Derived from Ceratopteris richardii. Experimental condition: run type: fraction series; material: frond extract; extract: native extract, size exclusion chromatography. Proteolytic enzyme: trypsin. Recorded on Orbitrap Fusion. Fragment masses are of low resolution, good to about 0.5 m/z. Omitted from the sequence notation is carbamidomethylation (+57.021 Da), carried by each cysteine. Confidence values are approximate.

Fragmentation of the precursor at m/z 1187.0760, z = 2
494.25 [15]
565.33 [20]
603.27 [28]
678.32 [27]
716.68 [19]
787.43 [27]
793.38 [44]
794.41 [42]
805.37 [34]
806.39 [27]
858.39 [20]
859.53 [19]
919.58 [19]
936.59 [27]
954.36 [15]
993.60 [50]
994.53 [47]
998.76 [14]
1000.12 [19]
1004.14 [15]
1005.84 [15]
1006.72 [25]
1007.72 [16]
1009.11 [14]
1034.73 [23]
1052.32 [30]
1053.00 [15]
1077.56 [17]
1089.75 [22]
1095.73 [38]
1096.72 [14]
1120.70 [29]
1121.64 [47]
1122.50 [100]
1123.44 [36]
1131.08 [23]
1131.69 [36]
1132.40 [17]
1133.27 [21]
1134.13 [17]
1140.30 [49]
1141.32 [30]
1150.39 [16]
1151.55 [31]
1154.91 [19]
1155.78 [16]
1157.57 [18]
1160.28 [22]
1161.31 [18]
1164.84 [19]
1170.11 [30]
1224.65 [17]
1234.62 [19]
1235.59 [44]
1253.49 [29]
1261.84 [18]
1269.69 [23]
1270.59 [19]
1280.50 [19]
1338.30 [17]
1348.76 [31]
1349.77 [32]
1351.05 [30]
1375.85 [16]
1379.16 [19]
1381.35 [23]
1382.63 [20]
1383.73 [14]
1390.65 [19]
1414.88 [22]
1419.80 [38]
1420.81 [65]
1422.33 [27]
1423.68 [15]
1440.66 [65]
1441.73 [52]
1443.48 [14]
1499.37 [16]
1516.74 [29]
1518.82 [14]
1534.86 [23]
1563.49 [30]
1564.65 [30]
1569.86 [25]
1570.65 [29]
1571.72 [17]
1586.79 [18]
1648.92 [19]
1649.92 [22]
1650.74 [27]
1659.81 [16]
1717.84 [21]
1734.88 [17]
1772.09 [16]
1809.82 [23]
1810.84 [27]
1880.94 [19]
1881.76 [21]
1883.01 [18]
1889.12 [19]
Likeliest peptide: DSSFTTSDIADLDFAAIQLSQK, probability 0.90
Formula: C103H161N25O39
Calculated mass: 2372.1384 Da
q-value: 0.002
Organism: Ceratopteris richardii
Precursor neutral mass: 2372.137 Da
Fragment matches: 603.27 -> y5, 716.68 -> y6, 787.43 -> y7, 858.39 -> y8, 954.36 -> b9, 1005.84 -> y9, 1120.70 -> y10, 1122.50 -> b11-H2O, 1123.44 -> b11-H2O 13C, 1140.30 -> b11, 1141.32 -> b11 13C, 1235.59 -> b12-H2O, 1253.49 -> b12, 1348.76 -> y12, 1349.77 -> y12 13C, 1419.80 -> y13, 1586.79 -> b15, 1734.88 -> y16, 1880.94 -> b18-H2O, 1881.76 -> b18-H2O 13C